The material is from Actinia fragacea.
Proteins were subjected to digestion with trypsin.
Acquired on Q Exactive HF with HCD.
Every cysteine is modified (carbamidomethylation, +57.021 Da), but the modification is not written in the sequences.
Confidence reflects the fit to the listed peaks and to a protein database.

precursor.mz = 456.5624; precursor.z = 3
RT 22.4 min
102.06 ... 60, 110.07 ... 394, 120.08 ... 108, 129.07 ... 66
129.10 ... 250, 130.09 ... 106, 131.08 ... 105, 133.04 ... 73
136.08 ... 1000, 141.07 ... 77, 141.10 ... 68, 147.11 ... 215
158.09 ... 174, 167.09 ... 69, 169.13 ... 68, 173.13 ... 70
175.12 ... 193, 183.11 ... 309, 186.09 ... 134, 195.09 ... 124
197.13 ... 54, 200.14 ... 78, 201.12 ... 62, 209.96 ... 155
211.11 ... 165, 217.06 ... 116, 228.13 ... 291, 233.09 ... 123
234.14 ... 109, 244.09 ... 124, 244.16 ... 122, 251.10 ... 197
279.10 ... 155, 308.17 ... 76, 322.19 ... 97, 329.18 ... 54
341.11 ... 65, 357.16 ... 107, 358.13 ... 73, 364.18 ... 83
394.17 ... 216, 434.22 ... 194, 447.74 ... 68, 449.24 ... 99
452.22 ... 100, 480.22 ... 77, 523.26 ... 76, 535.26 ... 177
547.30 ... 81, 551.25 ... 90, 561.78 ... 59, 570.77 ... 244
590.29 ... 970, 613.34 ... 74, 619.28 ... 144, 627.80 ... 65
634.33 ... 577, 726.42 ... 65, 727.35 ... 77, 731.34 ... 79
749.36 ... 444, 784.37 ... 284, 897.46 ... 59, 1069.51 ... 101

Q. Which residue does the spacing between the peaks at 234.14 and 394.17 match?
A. With a residue mass of 160.03, cysteine (C) with carbamidomethylation matches the gap of 160.03.

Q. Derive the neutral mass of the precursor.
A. 1366.665 Da, obtained as 3 × (m/z − 1.00728).

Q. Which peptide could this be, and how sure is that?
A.
  LNAGDIGHPVCSK (firm, 99%)

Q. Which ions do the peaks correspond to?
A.
110.07	imm(H)
129.10	y1-H2O
130.09	y1-NH3
133.04	imm(C(cam))
147.11	y1
200.14	a2
211.11	b2-NH3
228.13	b2
234.14	y2
244.09	internal-AGD
308.17	internal-IGH
357.16	internal-PVC
358.13	internal-NAGD
364.18	y6 2+
394.17	y3
449.24	y8 2+
535.26	y10 2+
570.77	y11 2+
590.29	y5
619.28	y12-NH3 2+
627.80	y12 2+
727.35	y6
784.37	y7
897.46	y8
1069.51	y10

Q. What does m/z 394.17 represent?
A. The ion y3 accounts for m/z 394.17: the last 3 residues (CSK), charge 1+.

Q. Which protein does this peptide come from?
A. Uncharacterized protein LOC116308701 (LOC116308701, A0A6P8J5P9, Actinia tenebrosa), residues 348 to 360.